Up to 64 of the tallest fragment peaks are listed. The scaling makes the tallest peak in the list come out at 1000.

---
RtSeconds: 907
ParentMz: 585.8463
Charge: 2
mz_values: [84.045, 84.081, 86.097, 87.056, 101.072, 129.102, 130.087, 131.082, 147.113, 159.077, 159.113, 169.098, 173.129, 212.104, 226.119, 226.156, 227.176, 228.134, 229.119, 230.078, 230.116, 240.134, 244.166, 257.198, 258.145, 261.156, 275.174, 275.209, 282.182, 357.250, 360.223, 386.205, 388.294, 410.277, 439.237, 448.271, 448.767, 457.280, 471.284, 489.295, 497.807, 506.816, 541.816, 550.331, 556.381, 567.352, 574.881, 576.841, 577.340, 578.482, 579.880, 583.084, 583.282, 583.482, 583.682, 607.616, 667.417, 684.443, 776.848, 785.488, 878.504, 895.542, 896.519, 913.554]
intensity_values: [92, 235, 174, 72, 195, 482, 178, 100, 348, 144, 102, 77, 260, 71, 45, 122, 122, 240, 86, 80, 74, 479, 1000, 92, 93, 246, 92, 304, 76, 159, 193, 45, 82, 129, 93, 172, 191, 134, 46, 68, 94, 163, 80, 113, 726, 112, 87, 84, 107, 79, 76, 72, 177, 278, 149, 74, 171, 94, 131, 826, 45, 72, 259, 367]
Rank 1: ASVQTQPAIKK - high
Mods: none
Formula: C51H91N15O16
Share of listed intensity explained: 65%
Backbone bonds with an ion: 9 of 10
Protein match: BRCA1-associated RING domain protein 1 (BARD1, Q99728)
Position in protein: 161-171
Taxon: Homo sapiens
Order not shown by the fragments: P7-A8
Assigned peaks:
147.113 y1
275.209 y2
388.294 y3
556.381 y5
684.443 y6
785.488 y7
913.554 y8
457.280 y8²⁺
506.816 y9²⁺
550.331 y10²⁺
159.077 b2
258.145 b3
386.205 b4
129.102 y1-H2O
130.087 y1-NH3
257.198 y2-H2O
667.417 y6-NH3
895.542 y8-H2O
896.519 y8-NH3
448.271 y8-H2O²⁺
448.767 y8-NH3²⁺
497.807 y9-H2O²⁺
541.816 y10-NH3²⁺
240.134 b3-H2O
131.082 a2
576.841 parent-H2O²⁺
577.340 parent-NH3²⁺
169.098 PA internal
212.104 QT-H2O internal
226.119 QP internal
228.134 VQ internal
230.116 QT internal
282.182 PAI internal
410.277 PAIK internal
84.045 immonium Q-NH3
84.081 immonium K-NH3
86.097 immonium L/I
101.072 immonium Q

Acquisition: Origin (species): Homo sapiens. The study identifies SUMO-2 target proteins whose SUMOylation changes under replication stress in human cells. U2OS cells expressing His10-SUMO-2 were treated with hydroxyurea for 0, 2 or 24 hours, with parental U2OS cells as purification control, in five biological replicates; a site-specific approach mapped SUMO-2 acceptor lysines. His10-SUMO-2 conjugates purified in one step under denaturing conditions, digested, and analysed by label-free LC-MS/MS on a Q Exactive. Recorded for this sample: strain: U2OS; treatment: hydroxyurea; time: 24 h; extract: His10-SUMO-2 conjugate purification (denaturing). Enzyme: trypsin. Fragmentation was done with HCD.